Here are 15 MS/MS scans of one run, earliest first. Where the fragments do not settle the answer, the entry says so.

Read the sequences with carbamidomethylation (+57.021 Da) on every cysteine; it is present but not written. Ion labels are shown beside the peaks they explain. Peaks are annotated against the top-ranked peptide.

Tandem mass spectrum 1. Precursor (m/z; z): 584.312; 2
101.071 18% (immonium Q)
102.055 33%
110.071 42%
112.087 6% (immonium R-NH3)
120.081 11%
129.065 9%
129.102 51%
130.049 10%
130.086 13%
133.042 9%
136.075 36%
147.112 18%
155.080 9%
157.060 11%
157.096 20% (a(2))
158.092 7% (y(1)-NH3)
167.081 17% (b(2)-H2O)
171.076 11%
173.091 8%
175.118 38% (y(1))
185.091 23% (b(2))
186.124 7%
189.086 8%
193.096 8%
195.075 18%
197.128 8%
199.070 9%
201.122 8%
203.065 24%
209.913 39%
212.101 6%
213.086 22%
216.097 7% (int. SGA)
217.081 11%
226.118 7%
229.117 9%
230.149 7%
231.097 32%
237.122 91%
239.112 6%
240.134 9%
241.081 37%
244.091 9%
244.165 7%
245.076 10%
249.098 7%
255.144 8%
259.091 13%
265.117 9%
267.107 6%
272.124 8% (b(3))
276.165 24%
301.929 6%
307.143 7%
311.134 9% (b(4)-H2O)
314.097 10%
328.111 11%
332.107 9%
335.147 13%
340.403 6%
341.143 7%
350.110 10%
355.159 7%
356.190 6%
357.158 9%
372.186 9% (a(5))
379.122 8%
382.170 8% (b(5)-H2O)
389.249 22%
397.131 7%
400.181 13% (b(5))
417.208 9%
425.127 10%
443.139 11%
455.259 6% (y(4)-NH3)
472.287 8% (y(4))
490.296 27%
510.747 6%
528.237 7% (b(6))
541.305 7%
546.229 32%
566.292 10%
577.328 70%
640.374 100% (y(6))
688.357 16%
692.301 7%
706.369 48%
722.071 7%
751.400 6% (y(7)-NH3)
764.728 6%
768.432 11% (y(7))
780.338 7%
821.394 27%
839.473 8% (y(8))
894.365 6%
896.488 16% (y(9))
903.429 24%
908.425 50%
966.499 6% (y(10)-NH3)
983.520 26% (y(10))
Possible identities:
1. SPSGAQPAPTVR - 99%
Matched intensity: 23%
Protein match: PDZ and LIM domain protein 5-like isoform X1 (LOC116308055, A0A6P8J2Q6)
Order taken from the database: S1-P2, P7-A8, P9-V11

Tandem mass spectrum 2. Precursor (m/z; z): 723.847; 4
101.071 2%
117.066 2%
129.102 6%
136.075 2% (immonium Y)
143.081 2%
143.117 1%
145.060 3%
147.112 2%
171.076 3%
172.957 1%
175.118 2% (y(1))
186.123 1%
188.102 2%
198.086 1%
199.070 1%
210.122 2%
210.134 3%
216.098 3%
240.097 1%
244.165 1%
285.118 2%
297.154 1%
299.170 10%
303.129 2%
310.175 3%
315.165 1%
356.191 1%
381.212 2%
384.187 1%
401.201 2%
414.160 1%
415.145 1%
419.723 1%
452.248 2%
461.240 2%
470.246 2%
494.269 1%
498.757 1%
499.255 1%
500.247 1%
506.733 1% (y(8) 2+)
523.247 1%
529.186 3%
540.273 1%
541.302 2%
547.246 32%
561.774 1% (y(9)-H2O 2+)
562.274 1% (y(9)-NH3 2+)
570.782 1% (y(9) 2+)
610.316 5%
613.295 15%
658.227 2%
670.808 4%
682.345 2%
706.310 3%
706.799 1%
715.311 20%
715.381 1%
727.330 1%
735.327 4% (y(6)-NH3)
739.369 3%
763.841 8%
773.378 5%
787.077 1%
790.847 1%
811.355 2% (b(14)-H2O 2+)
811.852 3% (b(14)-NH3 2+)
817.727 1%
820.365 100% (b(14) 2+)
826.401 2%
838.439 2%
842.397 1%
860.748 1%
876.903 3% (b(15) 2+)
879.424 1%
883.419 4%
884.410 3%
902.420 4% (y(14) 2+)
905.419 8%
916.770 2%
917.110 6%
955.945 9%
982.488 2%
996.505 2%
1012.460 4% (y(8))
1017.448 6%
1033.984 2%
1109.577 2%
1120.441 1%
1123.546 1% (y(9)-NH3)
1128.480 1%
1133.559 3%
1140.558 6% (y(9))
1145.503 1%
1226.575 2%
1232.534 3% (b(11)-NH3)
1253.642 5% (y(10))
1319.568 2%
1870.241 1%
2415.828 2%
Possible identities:
1. RFIENTN[+0.9840]VGGCFNELKM[+15.9949]LEYGEVR - 15%
2. RFIEN[+0.9840]TNVGGCFNELKM[+15.9949]LEYGEVR - 10%

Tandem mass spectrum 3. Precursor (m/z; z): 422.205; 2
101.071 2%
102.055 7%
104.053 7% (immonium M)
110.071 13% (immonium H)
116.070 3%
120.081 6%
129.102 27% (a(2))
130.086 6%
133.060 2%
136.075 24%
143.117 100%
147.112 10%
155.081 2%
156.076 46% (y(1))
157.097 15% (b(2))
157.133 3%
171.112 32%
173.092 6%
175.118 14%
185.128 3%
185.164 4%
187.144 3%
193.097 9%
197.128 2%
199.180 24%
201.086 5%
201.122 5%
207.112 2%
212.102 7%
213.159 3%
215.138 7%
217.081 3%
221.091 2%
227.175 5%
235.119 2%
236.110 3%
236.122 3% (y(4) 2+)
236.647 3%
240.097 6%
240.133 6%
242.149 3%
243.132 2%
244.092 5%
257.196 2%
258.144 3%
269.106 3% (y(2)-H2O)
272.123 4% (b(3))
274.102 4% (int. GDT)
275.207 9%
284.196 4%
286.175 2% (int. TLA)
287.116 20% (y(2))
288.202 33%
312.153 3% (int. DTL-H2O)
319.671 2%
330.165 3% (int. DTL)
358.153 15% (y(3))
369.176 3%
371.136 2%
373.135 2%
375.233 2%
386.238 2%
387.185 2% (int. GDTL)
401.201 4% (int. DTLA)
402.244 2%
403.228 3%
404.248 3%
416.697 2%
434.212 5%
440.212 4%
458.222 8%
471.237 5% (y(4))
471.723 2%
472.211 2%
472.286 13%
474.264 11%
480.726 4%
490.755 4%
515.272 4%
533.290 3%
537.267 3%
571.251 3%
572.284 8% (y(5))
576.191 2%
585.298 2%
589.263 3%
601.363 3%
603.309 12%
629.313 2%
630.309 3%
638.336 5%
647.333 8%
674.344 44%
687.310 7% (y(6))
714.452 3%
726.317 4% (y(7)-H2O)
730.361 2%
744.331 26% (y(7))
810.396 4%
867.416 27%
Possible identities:
1. VGDTLAMH - 99%
Matched intensity: 27%
Protein match: peptidylprolyl isomerase (LOC116294251, A0A6P8HPY9)
Order taken from the database: none

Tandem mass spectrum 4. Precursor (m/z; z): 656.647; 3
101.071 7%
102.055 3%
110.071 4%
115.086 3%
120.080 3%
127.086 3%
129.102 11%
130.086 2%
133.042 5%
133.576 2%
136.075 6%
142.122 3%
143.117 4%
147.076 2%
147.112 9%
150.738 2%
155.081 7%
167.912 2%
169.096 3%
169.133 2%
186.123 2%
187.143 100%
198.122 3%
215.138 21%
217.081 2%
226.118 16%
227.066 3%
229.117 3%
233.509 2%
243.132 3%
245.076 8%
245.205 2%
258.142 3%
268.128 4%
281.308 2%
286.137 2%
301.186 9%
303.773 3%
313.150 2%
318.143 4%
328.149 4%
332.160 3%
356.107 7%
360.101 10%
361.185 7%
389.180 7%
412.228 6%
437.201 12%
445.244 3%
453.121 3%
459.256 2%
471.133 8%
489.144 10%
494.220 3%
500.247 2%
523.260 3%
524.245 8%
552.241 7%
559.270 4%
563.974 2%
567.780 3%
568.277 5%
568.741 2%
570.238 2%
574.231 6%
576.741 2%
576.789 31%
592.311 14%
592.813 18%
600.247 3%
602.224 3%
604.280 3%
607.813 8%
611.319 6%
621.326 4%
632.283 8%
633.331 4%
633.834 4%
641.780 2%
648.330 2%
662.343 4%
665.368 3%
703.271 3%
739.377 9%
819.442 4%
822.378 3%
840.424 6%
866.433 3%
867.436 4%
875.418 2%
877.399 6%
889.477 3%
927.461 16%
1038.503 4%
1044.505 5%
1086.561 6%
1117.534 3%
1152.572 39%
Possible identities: no peptide assigned

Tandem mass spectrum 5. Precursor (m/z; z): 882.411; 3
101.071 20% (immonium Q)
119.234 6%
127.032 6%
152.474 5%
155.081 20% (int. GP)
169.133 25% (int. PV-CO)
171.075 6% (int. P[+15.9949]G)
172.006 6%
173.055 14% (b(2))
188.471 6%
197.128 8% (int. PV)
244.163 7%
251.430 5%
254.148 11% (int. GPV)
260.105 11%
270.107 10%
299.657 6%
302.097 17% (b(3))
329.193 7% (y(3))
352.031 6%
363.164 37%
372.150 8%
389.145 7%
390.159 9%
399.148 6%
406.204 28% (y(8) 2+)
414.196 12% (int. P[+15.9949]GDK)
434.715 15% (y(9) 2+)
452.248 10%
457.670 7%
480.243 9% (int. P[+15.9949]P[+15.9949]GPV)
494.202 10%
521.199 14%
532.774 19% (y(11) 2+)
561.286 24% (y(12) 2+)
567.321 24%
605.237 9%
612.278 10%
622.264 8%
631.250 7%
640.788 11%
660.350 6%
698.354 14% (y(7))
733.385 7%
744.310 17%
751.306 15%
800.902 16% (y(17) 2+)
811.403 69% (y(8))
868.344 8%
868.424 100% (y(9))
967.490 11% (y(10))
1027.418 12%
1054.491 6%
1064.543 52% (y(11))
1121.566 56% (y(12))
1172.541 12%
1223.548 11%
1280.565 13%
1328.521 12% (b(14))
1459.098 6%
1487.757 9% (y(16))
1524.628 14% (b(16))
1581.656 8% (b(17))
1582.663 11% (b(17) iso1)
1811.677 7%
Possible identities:
1. DGEP[+15.9949]GDKGDTGP[+15.9949]P[+15.9949]GPVGPVGP[+15.9949]P[+15.9949]GAQGPR - 30%

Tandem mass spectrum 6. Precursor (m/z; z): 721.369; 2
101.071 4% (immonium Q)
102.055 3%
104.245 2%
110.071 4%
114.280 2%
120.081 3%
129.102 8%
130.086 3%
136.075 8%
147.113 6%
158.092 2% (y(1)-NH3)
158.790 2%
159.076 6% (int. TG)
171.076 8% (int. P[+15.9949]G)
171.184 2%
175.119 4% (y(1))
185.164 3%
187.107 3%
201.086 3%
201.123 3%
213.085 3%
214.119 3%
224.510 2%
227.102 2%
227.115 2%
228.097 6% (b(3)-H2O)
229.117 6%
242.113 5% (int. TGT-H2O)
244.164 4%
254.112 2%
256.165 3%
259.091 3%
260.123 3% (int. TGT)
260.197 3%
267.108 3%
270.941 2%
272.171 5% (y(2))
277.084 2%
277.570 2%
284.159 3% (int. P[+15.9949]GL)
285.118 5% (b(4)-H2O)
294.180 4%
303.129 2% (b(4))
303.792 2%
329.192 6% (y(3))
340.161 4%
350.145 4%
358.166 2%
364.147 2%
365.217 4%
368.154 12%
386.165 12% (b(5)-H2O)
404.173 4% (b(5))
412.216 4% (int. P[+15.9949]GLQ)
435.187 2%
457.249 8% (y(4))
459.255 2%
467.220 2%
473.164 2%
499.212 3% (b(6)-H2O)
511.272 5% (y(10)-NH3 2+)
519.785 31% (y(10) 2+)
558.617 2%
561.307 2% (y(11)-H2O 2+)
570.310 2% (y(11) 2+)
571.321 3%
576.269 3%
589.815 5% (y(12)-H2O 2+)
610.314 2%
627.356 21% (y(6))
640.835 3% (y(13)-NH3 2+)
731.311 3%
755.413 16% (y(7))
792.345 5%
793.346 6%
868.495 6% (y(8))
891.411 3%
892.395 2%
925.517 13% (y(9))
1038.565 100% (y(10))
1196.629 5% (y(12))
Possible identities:
1. GSTGTP[+15.9949]GLQGLQGPR - 90%
Matched intensity: 63%
Protein match: Collagen alpha-1(I) chain-like (LOC116294868, A0A6P8I0K1)
Order taken from the database: G1-T3, G10-L11

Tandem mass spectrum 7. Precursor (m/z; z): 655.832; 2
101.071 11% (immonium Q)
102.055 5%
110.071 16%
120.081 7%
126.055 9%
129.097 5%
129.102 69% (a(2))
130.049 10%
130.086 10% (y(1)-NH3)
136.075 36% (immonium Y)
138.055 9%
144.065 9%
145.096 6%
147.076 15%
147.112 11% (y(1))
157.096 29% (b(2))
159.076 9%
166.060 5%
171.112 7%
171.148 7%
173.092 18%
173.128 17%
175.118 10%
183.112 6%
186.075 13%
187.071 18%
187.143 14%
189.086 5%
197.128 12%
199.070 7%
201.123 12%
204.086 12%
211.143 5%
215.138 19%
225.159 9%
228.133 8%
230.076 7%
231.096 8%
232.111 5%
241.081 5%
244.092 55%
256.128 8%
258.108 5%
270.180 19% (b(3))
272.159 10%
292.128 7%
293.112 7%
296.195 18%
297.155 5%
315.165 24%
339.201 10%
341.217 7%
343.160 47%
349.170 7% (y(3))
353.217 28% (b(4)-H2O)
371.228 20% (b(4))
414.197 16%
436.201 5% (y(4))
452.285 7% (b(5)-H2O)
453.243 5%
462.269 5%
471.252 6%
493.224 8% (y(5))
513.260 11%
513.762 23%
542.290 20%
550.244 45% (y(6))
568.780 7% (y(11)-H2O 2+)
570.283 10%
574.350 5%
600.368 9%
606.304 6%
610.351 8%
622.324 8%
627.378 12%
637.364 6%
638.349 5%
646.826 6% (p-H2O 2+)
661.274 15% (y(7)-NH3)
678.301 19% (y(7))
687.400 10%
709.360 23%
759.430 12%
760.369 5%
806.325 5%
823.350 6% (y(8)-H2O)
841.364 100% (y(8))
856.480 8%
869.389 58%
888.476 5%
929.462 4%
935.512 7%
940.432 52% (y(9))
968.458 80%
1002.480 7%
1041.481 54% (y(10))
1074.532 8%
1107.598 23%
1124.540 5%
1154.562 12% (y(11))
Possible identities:
1. GVLTVYQGGSSDK - 99%
Matched intensity: 38%
Protein match: ATP synthase F(1) complex subunit delta, mitochondrial (LOC116294842, A0A6P8HT25)
Order taken from the database: G1-V2, S11-D12

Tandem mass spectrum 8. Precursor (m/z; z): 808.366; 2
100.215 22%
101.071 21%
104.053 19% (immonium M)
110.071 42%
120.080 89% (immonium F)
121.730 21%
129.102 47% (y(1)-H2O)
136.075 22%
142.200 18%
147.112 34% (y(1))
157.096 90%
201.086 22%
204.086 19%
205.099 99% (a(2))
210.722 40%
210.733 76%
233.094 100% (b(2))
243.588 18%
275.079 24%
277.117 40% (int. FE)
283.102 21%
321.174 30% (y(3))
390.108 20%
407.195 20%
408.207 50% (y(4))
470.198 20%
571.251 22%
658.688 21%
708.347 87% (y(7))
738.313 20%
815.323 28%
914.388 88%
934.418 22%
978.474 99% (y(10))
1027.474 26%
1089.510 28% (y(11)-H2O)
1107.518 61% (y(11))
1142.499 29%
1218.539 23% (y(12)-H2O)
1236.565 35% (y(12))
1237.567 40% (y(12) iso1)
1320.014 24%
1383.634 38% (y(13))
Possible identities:
1. TMFEQ[+0.9840]GNVSNVSSSK - 99%
Matched intensity: 54%
Protein match: Uncharacterized protein LOC116287130 isoform X1 (LOC116287130, A0A6P8HAV6)
Order taken from the database: T1-M2, G6-V8, S9-V11

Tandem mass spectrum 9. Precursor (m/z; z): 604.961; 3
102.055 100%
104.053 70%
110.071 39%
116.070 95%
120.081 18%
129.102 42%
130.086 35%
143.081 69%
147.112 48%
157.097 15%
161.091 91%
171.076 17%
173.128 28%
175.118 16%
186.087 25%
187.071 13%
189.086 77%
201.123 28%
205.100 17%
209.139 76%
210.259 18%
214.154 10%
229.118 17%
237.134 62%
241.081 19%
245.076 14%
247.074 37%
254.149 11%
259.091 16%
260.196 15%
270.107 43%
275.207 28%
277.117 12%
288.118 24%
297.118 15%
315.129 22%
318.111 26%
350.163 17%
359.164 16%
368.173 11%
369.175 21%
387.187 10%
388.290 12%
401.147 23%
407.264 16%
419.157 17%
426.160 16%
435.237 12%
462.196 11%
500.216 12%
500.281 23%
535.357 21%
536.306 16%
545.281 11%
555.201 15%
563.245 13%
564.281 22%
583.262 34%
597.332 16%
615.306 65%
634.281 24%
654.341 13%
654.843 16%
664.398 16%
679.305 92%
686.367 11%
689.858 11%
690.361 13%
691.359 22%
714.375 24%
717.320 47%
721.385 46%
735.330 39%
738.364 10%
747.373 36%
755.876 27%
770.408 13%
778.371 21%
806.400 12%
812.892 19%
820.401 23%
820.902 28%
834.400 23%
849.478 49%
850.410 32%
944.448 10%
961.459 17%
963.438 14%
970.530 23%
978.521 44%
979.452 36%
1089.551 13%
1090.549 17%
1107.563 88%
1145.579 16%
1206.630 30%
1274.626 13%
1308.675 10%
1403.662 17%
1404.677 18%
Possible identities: no confident match

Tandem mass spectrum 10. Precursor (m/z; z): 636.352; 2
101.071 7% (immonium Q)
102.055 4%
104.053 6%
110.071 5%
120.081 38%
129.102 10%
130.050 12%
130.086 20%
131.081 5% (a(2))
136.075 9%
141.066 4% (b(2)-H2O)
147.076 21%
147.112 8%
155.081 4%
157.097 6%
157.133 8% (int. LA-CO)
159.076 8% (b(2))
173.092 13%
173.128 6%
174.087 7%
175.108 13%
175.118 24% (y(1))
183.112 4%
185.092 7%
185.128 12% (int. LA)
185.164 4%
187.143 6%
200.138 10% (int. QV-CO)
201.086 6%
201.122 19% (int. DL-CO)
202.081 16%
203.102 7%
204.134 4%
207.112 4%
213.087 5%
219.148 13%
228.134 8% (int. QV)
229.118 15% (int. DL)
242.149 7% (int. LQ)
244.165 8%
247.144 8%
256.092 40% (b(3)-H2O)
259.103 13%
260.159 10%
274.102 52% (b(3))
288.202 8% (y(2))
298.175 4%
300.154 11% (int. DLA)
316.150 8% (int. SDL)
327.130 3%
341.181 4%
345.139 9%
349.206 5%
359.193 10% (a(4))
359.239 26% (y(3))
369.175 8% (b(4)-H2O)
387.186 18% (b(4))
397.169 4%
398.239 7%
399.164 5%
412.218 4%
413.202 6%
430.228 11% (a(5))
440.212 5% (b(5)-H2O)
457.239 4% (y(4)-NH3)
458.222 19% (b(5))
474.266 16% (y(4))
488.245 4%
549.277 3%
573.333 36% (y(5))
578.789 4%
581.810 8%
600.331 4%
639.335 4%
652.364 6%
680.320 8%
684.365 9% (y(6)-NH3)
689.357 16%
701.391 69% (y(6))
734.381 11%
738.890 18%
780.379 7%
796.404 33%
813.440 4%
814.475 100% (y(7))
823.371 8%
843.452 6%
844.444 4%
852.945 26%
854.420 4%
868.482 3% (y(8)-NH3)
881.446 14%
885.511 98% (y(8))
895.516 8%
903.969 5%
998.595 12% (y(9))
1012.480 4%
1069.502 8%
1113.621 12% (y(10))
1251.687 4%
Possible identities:
1. ASDLALQVDALR - 99%
Matched intensity: 55%
Protein match: Major antigen-like (LOC116302485, A0A6P8ILG1)
Order taken from the database: A1-S2

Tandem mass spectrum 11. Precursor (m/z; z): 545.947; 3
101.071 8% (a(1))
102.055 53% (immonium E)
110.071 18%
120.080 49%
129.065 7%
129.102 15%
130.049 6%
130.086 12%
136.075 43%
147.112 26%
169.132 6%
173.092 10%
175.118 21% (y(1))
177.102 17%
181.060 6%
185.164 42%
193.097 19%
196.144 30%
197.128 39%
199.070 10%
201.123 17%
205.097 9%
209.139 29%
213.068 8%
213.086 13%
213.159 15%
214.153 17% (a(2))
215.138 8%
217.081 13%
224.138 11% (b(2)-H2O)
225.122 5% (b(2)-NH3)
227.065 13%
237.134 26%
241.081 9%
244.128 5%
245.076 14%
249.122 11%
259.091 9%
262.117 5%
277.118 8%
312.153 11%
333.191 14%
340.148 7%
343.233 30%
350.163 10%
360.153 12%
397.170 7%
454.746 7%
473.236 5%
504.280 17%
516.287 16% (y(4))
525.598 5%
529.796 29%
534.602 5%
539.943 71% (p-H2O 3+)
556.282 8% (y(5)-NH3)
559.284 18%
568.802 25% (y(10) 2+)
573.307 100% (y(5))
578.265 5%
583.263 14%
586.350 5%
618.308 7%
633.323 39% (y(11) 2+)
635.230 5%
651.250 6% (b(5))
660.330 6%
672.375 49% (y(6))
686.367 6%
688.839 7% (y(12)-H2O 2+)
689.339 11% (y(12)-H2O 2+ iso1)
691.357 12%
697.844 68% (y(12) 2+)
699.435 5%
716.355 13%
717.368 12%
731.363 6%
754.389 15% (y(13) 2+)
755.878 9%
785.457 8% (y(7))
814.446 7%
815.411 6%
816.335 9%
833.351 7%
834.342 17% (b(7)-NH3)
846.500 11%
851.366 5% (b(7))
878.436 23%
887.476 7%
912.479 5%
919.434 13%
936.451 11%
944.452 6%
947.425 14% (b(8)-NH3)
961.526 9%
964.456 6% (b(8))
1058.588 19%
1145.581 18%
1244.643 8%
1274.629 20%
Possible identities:
1. QLEEEVTLVGNNLR with a sodium ion in place of a proton (+21.982 Da); the site is not settled - 90%
2. EDIGYPDFIKDPVK - 5%
More than one sequence is compatible with the scan.
Protein match: Tropomyosin-like (LOC116303629, A0A6P8IPS3)

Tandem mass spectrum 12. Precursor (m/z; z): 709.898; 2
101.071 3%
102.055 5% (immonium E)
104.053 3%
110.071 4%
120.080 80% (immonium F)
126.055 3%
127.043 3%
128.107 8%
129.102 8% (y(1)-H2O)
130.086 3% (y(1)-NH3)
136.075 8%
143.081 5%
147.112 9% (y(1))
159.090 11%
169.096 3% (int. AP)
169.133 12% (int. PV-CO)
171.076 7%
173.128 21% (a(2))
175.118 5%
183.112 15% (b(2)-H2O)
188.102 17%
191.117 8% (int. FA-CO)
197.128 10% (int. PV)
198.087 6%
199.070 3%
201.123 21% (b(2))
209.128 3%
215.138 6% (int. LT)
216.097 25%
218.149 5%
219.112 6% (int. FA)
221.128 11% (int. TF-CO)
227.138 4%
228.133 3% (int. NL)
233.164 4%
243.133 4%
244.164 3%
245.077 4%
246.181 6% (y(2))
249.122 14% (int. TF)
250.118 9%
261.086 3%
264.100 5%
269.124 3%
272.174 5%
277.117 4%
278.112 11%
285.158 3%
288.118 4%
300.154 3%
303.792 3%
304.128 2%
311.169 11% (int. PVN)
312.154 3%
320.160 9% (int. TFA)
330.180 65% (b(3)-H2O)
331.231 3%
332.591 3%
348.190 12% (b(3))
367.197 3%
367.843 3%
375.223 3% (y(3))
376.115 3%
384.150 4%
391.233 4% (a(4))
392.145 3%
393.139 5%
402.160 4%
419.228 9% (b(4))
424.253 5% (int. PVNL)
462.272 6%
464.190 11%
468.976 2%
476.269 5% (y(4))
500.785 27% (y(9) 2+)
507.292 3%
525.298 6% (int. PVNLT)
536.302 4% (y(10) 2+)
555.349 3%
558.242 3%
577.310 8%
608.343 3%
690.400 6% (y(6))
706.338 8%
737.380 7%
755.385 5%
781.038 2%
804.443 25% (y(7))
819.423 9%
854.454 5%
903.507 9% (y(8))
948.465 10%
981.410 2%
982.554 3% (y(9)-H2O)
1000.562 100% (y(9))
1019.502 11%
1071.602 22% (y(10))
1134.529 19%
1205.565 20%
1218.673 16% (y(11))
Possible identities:
1. VTFAPVNLTTEVK - 99%
Matched intensity: 62%
Protein match: Elongation factor 1-alpha (LOC116294151, A0A6P8HMH9)
Order taken from the database: V1-T2, L8-T9

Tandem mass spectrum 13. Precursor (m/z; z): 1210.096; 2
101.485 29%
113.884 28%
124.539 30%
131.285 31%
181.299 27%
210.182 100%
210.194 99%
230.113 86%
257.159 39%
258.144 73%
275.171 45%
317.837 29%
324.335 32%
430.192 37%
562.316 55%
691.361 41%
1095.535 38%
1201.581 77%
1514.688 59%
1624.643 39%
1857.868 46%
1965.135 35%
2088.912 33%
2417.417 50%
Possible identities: unknown

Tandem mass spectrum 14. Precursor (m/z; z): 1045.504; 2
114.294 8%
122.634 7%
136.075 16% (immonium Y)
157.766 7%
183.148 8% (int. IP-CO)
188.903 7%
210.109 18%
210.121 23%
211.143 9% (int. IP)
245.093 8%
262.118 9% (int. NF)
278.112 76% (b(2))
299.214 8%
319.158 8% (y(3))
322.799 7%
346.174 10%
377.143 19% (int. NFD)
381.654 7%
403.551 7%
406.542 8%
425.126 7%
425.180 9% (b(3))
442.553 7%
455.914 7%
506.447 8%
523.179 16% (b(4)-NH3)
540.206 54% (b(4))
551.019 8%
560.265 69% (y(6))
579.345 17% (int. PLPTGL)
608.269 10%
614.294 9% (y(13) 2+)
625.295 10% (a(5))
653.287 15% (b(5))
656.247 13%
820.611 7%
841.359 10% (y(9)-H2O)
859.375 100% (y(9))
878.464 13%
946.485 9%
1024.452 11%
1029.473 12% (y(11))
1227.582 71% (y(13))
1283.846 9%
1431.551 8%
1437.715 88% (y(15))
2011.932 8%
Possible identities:
1. YNFDIPLPTGLP[+15.9949]GEP[+15.9949]GADGK - 40%

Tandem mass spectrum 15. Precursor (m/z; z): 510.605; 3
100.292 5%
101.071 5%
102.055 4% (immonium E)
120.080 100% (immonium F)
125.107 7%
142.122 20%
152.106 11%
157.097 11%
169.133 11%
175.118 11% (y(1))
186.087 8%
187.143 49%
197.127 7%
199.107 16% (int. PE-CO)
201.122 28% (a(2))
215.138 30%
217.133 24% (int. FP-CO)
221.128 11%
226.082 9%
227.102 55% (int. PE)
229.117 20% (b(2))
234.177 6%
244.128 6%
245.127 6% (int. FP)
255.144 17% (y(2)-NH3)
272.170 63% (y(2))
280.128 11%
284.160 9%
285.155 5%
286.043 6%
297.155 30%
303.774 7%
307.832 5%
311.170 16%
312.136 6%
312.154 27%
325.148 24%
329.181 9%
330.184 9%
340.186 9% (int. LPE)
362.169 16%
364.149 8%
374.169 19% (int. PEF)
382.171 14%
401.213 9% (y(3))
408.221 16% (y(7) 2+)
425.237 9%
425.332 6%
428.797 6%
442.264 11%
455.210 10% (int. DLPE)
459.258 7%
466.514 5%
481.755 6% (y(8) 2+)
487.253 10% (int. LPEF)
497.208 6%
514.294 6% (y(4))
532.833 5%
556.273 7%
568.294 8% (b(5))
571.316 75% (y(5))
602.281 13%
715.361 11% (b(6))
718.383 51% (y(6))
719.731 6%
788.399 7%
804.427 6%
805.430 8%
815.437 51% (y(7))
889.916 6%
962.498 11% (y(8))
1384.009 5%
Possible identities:
1. IDLPEFPFGLEPR - 99%
Matched intensity: 56%
Protein match: Betaine--homocysteine S-methyltransferase 1-like (LOC116294619, A0A6P8HSE7)
Order taken from the database: I1-D2, L3-E5

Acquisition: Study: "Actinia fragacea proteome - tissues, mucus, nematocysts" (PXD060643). Sample organism: Actinia fragacea. Recorded for this sample: extract: SDT buffer protein extract, trypsin digest. Enzyme used for proteolysis: trypsin. Run on Q Exactive HF.